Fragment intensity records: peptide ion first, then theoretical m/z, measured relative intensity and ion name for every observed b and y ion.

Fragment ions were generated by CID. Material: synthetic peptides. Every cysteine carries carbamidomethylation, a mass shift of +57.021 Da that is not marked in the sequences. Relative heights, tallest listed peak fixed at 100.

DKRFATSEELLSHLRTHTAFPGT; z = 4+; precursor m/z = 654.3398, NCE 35
    183.104, 1 b4^3+
    206.783, 1 b5^3+
    244.129, 1 b2
    269.477, 1 b7^3+
    274.140, 20 y3
    274.153, 20 b4^2+
    309.672, 1 b5^2+
    312.491, 1 b8^3+
    355.505, 1 b9^3+
    360.195, 2 b6^2+
    393.200, 1 b10^3+
    400.230, 1 b3
    413.219, 1 y11^3+
    416.203, 1 y8^2+
    421.208, 5 y4
    442.230, 1 y12^3+
    468.233, 3 b8^2+
    492.245, 1 y5
    494.254, 1 y9^2+
    505.591, 2 b13^3+
    532.754, 5 b9^2+
    543.286, 1 b14^3+
    547.299, 2 b4
    550.796, 2 y10^2+
    589.296, 9 b10^2+
    593.293, 2 y6
    595.320, 7 b15^3+
    618.336, 7 b5
    619.325, 5 y11^2+
    632.659, 6 y17^3+
    645.838, 26 b11^2+
    662.841, 1 y12^2+
    666.341, 1 y18^3+
    674.689, 6 b17^3+
    689.354, 4 b12^2+
    708.371, 8 b18^3+
    719.383, 6 b6
    730.352, 1 y7
    757.884, 8 b13^2+
    775.926, 16 y14^2+
    791.077, 5 y21^3+
    806.416, 2 b7
    813.424, 3 b21^3+
    814.426, 4 b14^2+
    831.400, 2 y8
    832.431, 100 b22^3+
    840.447, 5 y15^2+
    892.476, 2 b15^2+
    904.968, 1 y16^2+
    935.458, 2 b8
    943.000, 1 b16^2+
    948.484, 2 y17^2+
    987.501, 1 y9
    1011.529, 1 b17^2+
    1034.526, 1 y19^2+
    1064.501, 1 b9
    1097.572, 1 b19^2+
    1100.585, 1 y10
    1171.106, 1 b20^2+
    1177.585, 1 b10
    1219.632, 1 b21^2+
    1290.669, 1 b11
    1377.701, 1 b12
    1627.844, 1 b14

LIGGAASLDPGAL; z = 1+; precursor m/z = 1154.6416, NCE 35
    341.218, 1 b4
    357.213, 4 y4
    412.255, 1 b5
    472.240, 4 y5
    483.293, 6 b6
    570.325, 5 b7
    585.324, 1 y6
    672.356, 3 y7
    683.409, 11 b8
    743.393, 4 y8
    798.436, 100 b9
    814.430, 1 y9
    871.452, 1 y10
    895.488, 2 b10
    928.473, 14 y11
    952.510, 14 b11
    1023.547, 58 b12
    1041.557, 4 y12

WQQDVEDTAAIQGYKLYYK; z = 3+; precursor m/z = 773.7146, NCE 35
    237.123, 1 y3^2+
    310.176, 3 y2
    315.145, 22 b2
    439.245, 1 y6^2+
    443.204, 7 b3
    467.755, 1 y7^2+
    473.239, 3 y3
    531.785, 4 y8^2+
    558.231, 4 b4
    586.324, 6 y4
    588.327, 6 y9^2+
    657.299, 7 b5
    659.364, 8 y11^2+
    709.888, 14 y12^2+
    714.419, 3 y5
    767.401, 5 y13^2+
    786.342, 2 b6
    831.922, 100 y14^2+
    867.410, 2 b15^2+
    877.482, 4 y6
    881.457, 52 y15^2+
    901.369, 4 b7
    923.952, 3 b16^2+
    934.503, 13 y7
    1005.484, 8 b17^2+
    1062.562, 11 y8
    1073.453, 4 b9
    1087.016, 5 b18^2+
    1144.491, 2 b10
    1175.646, 4 y9
    1246.683, 3 y10
    1257.575, 1 b11
    1317.720, 1 y11
    1385.633, 1 b12
    1418.768, 1 y12
    1442.655, 1 b13
    1533.795, 1 y13
    1662.837, 1 y14

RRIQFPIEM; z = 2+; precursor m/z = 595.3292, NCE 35
    279.101, 3 y2
    313.210, 18 b2
    351.214, 2 b5^2+
    392.185, 3 y3
    399.740, 7 b6^2+
    426.294, 4 b3
    456.282, 14 b7^2+
    489.238, 11 y4
    517.279, 1 y8^2+
    520.804, 100 b8^2+
    554.352, 4 b4
    636.306, 6 y5
    701.421, 6 b5
    764.365, 3 y6
    798.473, 1 b6
    877.449, 29 y7
    911.557, 2 b7
    1033.550, 1 y8
    1040.600, 32 b8

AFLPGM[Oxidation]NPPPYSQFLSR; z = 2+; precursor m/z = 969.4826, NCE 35
    332.197, 1 b3
    375.235, 1 y3
    429.250, 1 b4
    486.271, 1 b5
    499.259, 1 y8^2+
    522.303, 1 y4
    596.311, 1 y10^2+
    633.307, 1 b6
    650.362, 1 y5
    653.333, 1 y11^2+
    726.851, 1 y12^2+
    737.394, 3 y6
    747.349, 6 b7
    755.361, 1 y13^2+
    803.888, 100 y14^2+
    844.402, 1 b8
    860.430, 19 y15^2+
    900.457, 1 y7
    933.964, 1 y16^2+
    941.455, 1 b9
    997.510, 1 y8
    1038.508, 1 b10
    1094.563, 4 y9
    1191.616, 20 y10
    1201.571, 1 b11
    1288.603, 1 b12
    1305.659, 4 y11
    1416.662, 1 b13
    1452.694, 1 y12
    1509.715, 1 y13
    1563.730, 1 b14
    1606.768, 2 y14
    1676.814, 1 b15
    1719.852, 1 y15
    1763.846, 1 b16

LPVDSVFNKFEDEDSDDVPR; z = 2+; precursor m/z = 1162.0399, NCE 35
    371.240, 44 y3
    425.239, 4 b4
    486.267, 41 y4
    512.271, 9 b5
    574.311, 6 b10^2+
    601.294, 3 y5
    611.340, 15 b6
    662.270, 1 y11^2+
    688.326, 100 y6
    696.346, 5 b12^2+
    726.318, 3 y12^2+
    758.408, 11 b7
    760.867, 2 b13^2+
    783.339, 6 y13^2+
    803.353, 20 y7
    818.380, 3 b14^2+
    856.874, 13 y14^2+
    872.451, 14 b8
    906.408, 4 y15^2+
    919.410, 12 b16^2+
    932.396, 83 y8
    949.924, 85 y16^2+
    1000.546, 33 b9
    1007.437, 40 y17^2+
    1047.422, 66 y9
    1056.971, 17 y18^2+
    1147.615, 18 b10
    1176.465, 37 y10
    1276.657, 25 b11
    1323.534, 94 y11
    1391.684, 59 b12
    1451.629, 30 y12
    1520.727, 22 b13
    1565.671, 47 y13
    1635.754, 61 b14
    1712.740, 38 y14
    1722.786, 4 b15
    1811.808, 6 y15
    1837.813, 15 b16
    1898.840, 11 y16
    1952.840, 39 b17

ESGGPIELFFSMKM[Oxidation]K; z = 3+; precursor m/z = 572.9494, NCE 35
    217.082, 1 b2
    274.103, 1 b3
    277.145, 1 y4^2+
    294.148, 1 y2
    320.661, 2 y5^2+
    331.125, 1 b4
    394.196, 2 y6^2+
    422.243, 1 y3
    428.178, 1 b5
    467.730, 5 y7^2+
    524.272, 13 y8^2+
    541.262, 1 b6
    553.284, 1 y4
    588.793, 56 y9^2+
    640.316, 1 y5
    645.335, 6 y10^2+
    693.862, 100 y11^2+
    712.350, 1 b13^2+
    722.372, 14 y12^2+
    783.388, 1 b8
    785.868, 1 b14^2+
    787.384, 1 y6
    794.399, 1 y14^2+
    930.457, 1 b9
    934.453, 1 y7
    1047.537, 1 y8
    1295.598, 1 b12

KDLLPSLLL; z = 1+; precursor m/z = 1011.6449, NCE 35
    357.213, 3 b3
    358.270, 1 y3
    445.302, 1 y4
    470.297, 12 b4
    542.355, 45 y5
    567.350, 2 b5
    654.382, 10 b6
    655.439, 6 y6
    767.466, 50 b7
    768.523, 4 y7
    880.550, 100 b8
    883.550, 1 y8

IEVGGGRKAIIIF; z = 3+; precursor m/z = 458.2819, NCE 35
    166.086, 9 y1
    243.134, 26 b2
    279.170, 3 y2
    342.202, 2 b3
    392.254, 1 y3
    399.224, 1 b4
    399.235, 1 b8^2+
    434.754, 1 b9^2+
    487.811, 1 y9^2+
    491.296, 2 b10^2+
    505.338, 1 y4
    513.267, 1 b6
    516.322, 14 y10^2+
    547.838, 13 b11^2+
    565.856, 100 y11^2+
    576.376, 1 y5
    604.380, 31 b12^2+
    630.377, 28 y12^2+
    669.368, 1 b7
    704.471, 1 y6
    797.463, 1 b8
    860.572, 1 y7
    868.500, 1 b9
    974.615, 1 y9
    981.584, 1 b10
    1094.668, 1 b11

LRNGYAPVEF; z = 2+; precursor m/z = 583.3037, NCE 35
    166.086, 1 y1
    270.192, 2 b2
    295.129, 8 y2
    302.664, 1 b5^2+
    338.182, 1 b6^2+
    384.235, 1 b3
    386.709, 4 b7^2+
    394.197, 1 y3
    436.243, 6 b8^2+
    441.257, 3 b4
    491.250, 49 y4
    500.764, 100 b9^2+
    526.762, 1 y9^2+
    562.287, 13 y5
    604.320, 14 b5
    675.357, 65 b6
    725.350, 1 y6
    772.410, 1 b7
    782.372, 1 y7
    871.478, 42 b8
    896.415, 3 y8
    1000.521, 14 b9
    1052.516, 1 y9